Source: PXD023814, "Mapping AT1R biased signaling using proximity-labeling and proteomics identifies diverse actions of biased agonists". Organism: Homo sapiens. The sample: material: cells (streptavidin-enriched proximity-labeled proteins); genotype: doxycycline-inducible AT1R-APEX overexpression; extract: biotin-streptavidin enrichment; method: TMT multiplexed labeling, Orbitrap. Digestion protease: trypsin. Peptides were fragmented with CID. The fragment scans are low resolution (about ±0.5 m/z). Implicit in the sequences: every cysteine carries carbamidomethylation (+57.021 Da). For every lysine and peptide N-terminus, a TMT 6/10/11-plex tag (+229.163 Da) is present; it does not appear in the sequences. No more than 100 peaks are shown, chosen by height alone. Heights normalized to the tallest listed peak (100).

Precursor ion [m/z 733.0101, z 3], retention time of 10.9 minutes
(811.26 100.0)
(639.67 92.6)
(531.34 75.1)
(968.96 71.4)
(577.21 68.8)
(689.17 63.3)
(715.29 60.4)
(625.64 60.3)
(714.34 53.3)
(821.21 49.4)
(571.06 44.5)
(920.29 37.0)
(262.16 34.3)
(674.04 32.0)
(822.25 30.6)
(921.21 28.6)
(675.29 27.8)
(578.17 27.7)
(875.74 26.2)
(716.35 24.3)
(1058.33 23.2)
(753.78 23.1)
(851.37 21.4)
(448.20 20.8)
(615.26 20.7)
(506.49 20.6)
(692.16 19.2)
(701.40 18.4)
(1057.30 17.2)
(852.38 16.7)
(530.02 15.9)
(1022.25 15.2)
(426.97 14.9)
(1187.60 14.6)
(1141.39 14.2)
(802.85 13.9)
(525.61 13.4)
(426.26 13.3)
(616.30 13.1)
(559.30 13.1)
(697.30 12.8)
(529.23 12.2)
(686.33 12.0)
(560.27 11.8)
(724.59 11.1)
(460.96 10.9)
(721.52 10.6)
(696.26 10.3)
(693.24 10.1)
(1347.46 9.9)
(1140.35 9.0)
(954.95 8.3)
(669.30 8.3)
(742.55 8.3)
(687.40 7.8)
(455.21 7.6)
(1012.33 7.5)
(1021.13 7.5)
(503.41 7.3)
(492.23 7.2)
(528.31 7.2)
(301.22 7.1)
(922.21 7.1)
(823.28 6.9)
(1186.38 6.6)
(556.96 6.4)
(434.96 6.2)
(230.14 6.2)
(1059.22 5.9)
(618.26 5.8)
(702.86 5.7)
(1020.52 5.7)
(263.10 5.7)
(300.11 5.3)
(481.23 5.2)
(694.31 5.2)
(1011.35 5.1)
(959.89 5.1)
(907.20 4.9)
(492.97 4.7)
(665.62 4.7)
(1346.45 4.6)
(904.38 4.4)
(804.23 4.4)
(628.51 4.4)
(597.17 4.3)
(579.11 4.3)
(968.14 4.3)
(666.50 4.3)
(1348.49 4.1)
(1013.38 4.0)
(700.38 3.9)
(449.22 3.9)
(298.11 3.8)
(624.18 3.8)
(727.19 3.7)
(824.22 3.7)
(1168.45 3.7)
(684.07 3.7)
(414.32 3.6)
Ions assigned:
m/z 811.26: b12^2+
m/z 639.67: b9^2+
m/z 577.21: y5
m/z 689.17: b10^2+
m/z 714.34: b5
m/z 821.21: y7
m/z 571.06: b8^2+
m/z 920.29: y8
m/z 262.16: y2
m/z 674.04: y11^2+
m/z 822.25: y7 isotope
m/z 578.17: y5 isotope
m/z 875.74: b13^2+
m/z 753.78: b11^2+
m/z 851.37: b6
m/z 448.20: y4
m/z 615.26: b4
m/z 506.49: b7^2+
m/z 692.16: y6
m/z 1057.30: y9
m/z 426.26: b6^2+
m/z 697.30: b5-NH3
m/z 529.23: y9^2+
m/z 686.33: a5
m/z 460.96: y8^2+
m/z 696.26: b5-H2O
m/z 693.24: y6 isotope
m/z 1140.35: b8
m/z 742.55: y12^2+
m/z 528.31: b3
m/z 301.22: b1
m/z 1186.38: y10
m/z 1011.35: b7
m/z 1346.45: y11
m/z 804.23: y7-NH3
m/z 449.22: y4 isotope
m/z 414.32: b2
Leading candidate: ALNSVHCEHVEDEGESR (secure, 99%)
Chemical formula: C86[13C]4H142N27[15N]O34S | Monoisotopic mass: 2196.0068 Da | Error: +0.7 ppm | Matched intensity: 54% | Cleavages seen: 14 of 16 | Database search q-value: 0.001 | From protein: Acetyl-CoA carboxylase 1 (ACACA, Q13085) | Taxon: Homo sapiens | Specificity: one end was not made by the enzyme